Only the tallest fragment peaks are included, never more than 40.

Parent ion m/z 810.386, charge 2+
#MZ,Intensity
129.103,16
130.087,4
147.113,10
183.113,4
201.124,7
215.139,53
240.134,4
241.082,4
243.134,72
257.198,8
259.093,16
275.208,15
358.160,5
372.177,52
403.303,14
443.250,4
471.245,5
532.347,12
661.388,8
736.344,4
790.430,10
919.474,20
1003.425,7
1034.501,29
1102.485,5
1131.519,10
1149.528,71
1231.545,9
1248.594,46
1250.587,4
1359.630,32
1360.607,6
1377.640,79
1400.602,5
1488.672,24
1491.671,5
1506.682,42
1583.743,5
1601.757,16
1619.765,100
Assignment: IEEVDDEEEEKKK (confident, 99%)
Modifications: none
Elemental formula: C67H110N16O30
Monoisotopic mass: 1618.7574 Da
Matched intensity: 91%
Bond coverage: 12 of 12
Observed mass: 1618.757 Da
Residues whose order the peaks leave open: none
Ions assigned: 1619.765 = p+, 1377.640 = y11+, 243.134 = b2+, 1149.528 = y9+, 215.139 = a2+, 372.177 = b3+, 1248.594 = y10+, 1506.682 = y12+, 1359.630 = y11-H2O+, 1034.501 = y8+, 1488.672 = y12-H2O+, 919.474 = y7+, 259.093 = EE internal, 129.103 = y1-H2O+, 275.208 = y2+, 403.303 = y3+, 532.347 = y4+, 790.430 = y6+, 147.113 = y1+, 1131.519 = y9-H2O+, 257.198 = y2-H2O+, 661.388 = y5+, 1360.607 = y11-NH3+, 471.245 = b4+, 358.160 = EEV internal, 443.250 = a4+, 241.082 = EE-H2O internal, 130.087 = y1-NH3+

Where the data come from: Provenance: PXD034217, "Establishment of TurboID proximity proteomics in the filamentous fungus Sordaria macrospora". The analysed material came from Sordaria macrospora. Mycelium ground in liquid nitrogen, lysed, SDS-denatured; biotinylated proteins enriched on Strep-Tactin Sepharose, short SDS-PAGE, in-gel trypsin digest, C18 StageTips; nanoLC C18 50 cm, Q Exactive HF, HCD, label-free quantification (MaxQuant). Sample conditions: material: mycelium; medium: Sordaria Westergaard's medium with 50 nM biotin and 40 mg/L arginine; time: 4 days growth; treatment: biotin boost 10 µM, 30 min; extract: biotin affinity purification (Strep-Tactin). For digestion, trypsin was used. Measurements were performed with Q Exactive HF as the instrument. Note that fragments of known charge are reported as if singly charged.